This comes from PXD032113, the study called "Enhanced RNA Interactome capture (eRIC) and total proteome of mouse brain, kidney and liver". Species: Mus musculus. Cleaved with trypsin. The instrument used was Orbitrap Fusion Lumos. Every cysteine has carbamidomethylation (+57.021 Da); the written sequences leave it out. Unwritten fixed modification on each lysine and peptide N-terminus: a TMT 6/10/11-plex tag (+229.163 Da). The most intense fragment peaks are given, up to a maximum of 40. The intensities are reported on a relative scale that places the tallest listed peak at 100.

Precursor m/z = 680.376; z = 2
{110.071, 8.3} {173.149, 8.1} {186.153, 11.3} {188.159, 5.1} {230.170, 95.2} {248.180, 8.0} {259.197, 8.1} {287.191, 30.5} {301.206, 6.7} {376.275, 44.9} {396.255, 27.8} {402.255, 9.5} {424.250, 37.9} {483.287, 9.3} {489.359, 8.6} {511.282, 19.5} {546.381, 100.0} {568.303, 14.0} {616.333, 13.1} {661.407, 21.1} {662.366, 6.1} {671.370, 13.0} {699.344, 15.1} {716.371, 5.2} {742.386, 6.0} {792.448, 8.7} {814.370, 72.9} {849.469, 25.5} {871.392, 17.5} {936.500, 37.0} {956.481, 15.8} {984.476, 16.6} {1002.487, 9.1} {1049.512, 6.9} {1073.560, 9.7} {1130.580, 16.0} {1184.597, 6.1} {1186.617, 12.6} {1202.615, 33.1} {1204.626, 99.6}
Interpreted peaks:
ion	m/z
y1	376.275
y2	489.359
y3	546.381
y4	661.407
y5	792.448
y6	849.469
y7	936.500
y8	1073.560
b1	287.191
b2	424.250
b3	511.282
b4	568.303
b5	699.344
b6	814.370
b7	871.392
b8	984.476
a1	259.197
a2	396.255
a3	483.287
a8	956.481
prec-18^2+	671.370
H immonium	110.071
cleaved tag	230.170
Candidate: GHSGMDGLK
Match confidence: 99%
Could also be: none
Elemental formula: C52[13C]8H100N14[15N]2O17S | Cleavages seen: 8 of 8 | Residues whose order the peaks leave open: none